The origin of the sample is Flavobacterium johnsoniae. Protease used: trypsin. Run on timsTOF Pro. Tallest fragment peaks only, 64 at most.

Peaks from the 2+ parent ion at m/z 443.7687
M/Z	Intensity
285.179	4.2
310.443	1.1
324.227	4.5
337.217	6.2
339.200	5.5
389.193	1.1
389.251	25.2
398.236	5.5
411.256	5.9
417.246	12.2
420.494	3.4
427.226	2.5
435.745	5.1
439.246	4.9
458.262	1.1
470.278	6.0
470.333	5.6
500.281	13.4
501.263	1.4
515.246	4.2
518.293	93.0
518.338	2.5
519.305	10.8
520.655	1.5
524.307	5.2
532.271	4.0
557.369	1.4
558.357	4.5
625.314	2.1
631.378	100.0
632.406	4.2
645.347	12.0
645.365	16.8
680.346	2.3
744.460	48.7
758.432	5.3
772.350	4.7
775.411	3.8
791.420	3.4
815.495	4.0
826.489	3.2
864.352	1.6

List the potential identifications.
AALIETIR (near certain, 99%)

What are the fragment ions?
389.251: y(3) | 518.293: y(4) | 631.378: y(5) | 744.460: y(6) | 815.495: y(7) | 500.281: y(4)-H2O | 501.263: y(4)-NH3